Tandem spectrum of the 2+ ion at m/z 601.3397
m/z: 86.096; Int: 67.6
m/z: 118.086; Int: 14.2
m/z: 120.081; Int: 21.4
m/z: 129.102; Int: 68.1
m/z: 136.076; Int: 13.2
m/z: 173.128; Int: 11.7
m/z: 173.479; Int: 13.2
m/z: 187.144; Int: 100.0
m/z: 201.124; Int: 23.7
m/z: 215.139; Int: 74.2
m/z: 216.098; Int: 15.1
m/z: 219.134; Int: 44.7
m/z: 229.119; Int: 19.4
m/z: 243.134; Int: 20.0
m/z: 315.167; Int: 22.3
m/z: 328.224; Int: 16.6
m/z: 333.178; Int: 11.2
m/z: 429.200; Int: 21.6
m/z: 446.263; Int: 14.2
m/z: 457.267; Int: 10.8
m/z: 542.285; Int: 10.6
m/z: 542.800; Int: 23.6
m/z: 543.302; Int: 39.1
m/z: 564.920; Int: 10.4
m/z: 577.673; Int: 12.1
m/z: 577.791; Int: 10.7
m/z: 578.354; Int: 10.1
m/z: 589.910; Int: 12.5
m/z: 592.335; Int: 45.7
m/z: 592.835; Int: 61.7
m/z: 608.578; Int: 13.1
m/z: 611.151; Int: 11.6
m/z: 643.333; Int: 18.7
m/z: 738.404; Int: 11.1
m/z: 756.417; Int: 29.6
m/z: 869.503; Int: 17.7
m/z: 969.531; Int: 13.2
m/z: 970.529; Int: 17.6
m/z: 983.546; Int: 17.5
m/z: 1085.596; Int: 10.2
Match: TLLEADILNTV
Est. probability: 99%
Competing matches: none close
Modified residues: none
Elemental formula: C53H92N12O19
Theoretical neutral mass: 1200.6602 Da
Mass error: +3.9 ppm
Share of listed intensity explained: 69%
Bonds covered: 8 of 10
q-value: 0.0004
Source protein: UBX domain-containing protein 2B (UBXN2B, Q14CS0)
Position in protein: 315-325
Taxon: Homo sapiens
Precursor neutral mass: 1200.665 Da
Order not fixed by the main ion series: T1-L2, A5-D6
Fragment assignments: 118.086 = y1, 219.134 = y2, 333.178 = y3, 446.263 = y4, 215.139 = b2, 328.224 = b3, 457.267 = b4, 643.333 = b6, 756.417 = b7, 869.503 = b8, 983.546 = b9, 201.124 = y2-H2O, 315.167 = y3-H2O, 969.531 = y9-H2O, 738.404 = b7-H2O, 187.144 = a2, 592.335 = parent-H2O^2, 216.098 = internal NT, 229.119 = internal DI, 243.134 = internal LE, 429.200 = internal LEAD, 86.096 = immonium L/I, 592.835 = parent-H2O^2 13C

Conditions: Organism(s): Homo sapiens. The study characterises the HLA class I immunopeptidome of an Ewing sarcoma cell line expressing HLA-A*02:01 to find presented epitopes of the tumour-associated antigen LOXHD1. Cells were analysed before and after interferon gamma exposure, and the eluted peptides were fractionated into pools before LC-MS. The peptides were analyzed without enzymatic digestion. Instrument: Orbitrap Fusion; fragmentation: HCD.